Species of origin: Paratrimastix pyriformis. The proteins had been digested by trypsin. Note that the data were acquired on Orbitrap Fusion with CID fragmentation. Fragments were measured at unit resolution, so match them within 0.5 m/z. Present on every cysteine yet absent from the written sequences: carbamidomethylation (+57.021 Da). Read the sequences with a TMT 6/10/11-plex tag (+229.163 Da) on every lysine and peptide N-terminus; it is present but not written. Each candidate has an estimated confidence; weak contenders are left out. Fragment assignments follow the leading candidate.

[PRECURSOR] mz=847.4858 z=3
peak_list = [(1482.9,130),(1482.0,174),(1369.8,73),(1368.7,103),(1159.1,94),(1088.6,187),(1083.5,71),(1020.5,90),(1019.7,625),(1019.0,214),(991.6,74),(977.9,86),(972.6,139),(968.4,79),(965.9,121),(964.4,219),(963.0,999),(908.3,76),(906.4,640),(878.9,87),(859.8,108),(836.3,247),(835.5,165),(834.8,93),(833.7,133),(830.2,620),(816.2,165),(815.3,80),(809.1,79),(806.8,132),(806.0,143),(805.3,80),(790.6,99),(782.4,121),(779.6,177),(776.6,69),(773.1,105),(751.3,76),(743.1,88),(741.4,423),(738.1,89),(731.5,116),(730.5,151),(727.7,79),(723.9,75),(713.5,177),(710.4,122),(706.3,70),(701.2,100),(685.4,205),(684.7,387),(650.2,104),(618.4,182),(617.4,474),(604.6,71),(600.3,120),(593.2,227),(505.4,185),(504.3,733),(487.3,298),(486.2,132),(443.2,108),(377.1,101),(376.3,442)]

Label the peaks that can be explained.
376.3 -> y(1) | 377.1 -> y(1) isotope | 487.3 -> y(2)-17 | 504.3 -> y(2) | 505.4 -> y(2) isotope | 593.2 -> b(9)^2 | 617.4 -> y(3) | 618.4 -> y(3) isotope | 684.7 -> b(11)^2 | 713.5 -> b(5) or y(4)-17 | 727.7 -> y(11)^2 | 730.5 -> y(4) | 741.4 -> b(12)^2 | 806.0 -> b(13)^2 | 906.4 -> b(15)^2 | 963.0 -> b(16)^2 | 972.6 -> b(7) | 1019.0 -> b(17)^2 | 1083.5 -> b(18)^2 | 1368.7 -> b(11) | 1369.8 -> b(11) isotope | 1482.0 -> b(12) | 1482.9 -> b(12) isotope

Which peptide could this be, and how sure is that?
1. VLEAAMQDPLAIEAELLQK (high, 99%)

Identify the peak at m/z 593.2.
The ion observed at m/z 593.2 is b(9)^2. It represents the first 9 residues (VLEAAMQDP), charge 2+.